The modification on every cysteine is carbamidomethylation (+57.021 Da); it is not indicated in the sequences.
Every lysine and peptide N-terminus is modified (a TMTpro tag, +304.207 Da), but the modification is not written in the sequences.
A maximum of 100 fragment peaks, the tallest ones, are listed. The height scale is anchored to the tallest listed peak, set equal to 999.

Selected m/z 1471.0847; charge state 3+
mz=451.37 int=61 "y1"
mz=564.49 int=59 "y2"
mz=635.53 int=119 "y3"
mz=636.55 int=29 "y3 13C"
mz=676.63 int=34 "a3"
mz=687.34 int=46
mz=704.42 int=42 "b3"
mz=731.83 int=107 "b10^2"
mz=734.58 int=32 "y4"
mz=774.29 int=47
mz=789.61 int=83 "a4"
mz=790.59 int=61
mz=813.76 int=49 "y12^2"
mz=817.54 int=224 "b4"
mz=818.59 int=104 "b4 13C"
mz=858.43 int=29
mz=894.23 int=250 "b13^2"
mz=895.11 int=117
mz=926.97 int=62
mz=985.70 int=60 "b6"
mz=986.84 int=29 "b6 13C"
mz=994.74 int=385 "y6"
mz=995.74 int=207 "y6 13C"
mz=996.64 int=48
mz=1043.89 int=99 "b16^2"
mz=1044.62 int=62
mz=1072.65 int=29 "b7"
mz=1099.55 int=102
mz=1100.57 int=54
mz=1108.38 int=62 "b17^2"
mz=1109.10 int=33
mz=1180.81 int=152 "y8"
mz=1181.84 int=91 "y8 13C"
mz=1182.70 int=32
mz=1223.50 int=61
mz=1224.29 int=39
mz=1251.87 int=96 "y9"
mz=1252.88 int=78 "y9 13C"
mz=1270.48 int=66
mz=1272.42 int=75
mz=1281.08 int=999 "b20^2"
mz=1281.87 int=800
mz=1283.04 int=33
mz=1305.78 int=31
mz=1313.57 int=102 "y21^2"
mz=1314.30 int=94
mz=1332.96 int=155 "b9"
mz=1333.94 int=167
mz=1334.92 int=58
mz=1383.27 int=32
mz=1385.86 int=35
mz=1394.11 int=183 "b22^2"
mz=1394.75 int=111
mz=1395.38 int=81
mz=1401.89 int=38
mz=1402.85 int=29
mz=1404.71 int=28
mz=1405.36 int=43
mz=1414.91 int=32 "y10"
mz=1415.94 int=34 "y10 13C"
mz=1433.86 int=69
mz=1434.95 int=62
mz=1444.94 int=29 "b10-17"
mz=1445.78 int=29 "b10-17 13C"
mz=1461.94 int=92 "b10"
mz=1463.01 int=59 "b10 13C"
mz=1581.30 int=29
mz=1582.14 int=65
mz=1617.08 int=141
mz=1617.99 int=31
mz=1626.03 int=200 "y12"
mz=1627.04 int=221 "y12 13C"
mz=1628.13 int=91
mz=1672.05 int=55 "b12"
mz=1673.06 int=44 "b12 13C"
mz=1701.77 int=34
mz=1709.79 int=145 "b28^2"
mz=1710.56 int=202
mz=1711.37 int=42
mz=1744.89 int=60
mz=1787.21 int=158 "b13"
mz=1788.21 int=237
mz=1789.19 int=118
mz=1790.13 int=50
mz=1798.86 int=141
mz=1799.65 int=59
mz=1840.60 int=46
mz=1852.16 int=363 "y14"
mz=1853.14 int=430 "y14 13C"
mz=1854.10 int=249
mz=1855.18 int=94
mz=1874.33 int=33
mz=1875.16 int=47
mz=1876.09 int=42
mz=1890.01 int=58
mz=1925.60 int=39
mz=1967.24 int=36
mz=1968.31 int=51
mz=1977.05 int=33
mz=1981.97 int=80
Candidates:
1) RGWIPASFLEPLDSPDETEDPEPNYAGEPYVAIK (high, 99%)
Formula: C189[13C]14H302N42[15N]4O63
Theoretical neutral mass: 4410.2193 Da
Error: +2.9 ppm
Bond coverage: 20 of 33
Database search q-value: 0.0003
Precursor neutral mass: 4410.232 Da

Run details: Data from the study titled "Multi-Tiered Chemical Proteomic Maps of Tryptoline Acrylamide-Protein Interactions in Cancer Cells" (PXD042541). Sampled organism(s): Homo sapiens. Human cancer cells treated with alkynylated stereoprobes; labelled proteins enriched and analysed by multiplexed chemoproteomic LC-MS/MS on Orbitrap Fusion/Eclipse. Experimental condition: strain: Ramos; material: cells. Digested with trypsin. Ions fragmented via CID. Fragments were measured at unit resolution, so match them within 0.5 m/z.